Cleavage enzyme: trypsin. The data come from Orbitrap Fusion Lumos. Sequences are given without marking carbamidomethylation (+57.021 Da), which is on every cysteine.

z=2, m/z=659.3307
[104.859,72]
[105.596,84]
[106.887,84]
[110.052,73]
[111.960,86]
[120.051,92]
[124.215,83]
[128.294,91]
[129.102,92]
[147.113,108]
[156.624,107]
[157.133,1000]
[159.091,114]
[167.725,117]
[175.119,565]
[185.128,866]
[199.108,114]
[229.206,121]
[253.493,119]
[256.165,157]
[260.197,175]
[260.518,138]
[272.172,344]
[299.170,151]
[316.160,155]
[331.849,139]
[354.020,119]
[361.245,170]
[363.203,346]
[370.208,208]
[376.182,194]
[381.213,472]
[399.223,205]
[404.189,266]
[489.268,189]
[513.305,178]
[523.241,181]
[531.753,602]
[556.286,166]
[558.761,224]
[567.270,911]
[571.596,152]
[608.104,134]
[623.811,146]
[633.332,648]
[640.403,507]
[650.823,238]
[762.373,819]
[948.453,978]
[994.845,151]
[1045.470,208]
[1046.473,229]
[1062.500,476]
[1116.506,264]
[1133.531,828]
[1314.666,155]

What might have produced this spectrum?
AIANWETKNDR
Conf.: almost certain, 99%

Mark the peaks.
157.133 -> a2 | 948.453 -> y7 | 567.270 -> y9++ | 185.128 -> b2 | 1133.531 -> y9 | 762.373 -> y6 | 633.332 -> y5 | 531.753 -> y8++ | 175.119 -> y1 | 1062.500 -> y8 | 404.189 -> y3 | 1116.506 -> y9-NH3 | 650.823 -> precursor-NH3++ | 1046.473 -> y8-NH3 iso1 | 558.761 -> y9-NH3++ | 1045.470 -> y8-NH3 | 370.208 -> b4 | 523.241 -> y8-NH3++ | 556.286 -> b5 | 256.165 -> b3 | 299.170 -> int(IAN) | 623.811 -> y10++ | 159.091 -> imm(W)

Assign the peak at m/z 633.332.
That's y5 at m/z 633.332, in other words the last 5 residues (TKNDR), charge 1+.

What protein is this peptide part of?
Large ribosomal subunit protein uL22 (rplV, A0A0H5B632), residues 71 to 81.

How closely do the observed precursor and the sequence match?
The error is -0.4 ppm relative to the theoretical m/z of 659.3309.

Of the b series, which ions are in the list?
b2, b3, b4 and b5.